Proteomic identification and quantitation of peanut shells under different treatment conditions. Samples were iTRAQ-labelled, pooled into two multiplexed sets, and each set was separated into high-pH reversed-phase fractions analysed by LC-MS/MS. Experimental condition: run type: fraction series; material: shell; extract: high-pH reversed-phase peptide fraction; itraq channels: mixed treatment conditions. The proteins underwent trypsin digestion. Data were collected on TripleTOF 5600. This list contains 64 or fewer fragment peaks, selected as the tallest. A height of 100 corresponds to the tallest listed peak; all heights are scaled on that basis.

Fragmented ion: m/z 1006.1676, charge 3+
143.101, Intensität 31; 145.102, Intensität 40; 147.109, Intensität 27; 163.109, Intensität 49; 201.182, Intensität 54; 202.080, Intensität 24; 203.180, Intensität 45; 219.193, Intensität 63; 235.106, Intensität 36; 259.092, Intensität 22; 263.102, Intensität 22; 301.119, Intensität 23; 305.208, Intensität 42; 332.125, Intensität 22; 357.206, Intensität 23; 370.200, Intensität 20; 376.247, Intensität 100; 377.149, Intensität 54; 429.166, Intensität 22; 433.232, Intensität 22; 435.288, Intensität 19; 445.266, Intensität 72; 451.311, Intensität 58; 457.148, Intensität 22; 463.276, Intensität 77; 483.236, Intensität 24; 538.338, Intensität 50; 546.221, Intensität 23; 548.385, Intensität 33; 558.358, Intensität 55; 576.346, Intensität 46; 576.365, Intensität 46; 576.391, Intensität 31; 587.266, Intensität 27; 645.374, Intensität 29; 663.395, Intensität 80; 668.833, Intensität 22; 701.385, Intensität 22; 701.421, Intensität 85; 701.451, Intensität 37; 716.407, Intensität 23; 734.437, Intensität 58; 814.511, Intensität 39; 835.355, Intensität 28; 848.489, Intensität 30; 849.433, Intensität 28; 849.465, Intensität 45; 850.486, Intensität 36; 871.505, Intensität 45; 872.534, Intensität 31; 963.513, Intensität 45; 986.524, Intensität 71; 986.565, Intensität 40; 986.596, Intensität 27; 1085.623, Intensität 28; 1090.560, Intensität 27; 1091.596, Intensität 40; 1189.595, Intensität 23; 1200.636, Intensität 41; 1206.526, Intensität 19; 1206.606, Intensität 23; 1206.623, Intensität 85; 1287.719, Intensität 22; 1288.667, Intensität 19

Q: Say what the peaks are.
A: 376.247 b1 | 377.149 int(DFN) | 435.288 a2 | 445.266 b2-H2O | 451.311 y1 | 463.276 b2 | 558.358 b3-H2O | 576.365 b3 | 663.395 b4 | 701.421 y3 | 734.437 b5 | 814.511 y4 | 849.465 b6 | 871.505 y5 | 963.513 b7 | 986.565 y6 | 1085.623 y7 | 1200.636 y8 | 1206.606 b9

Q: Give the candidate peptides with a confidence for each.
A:
  (itraq8)-ASISADNQDFNDFSDVDGLYSK(itraq8) (prob. 99%)

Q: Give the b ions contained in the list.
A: b1, b2, b3, b4, b5, b6, b7 and b9.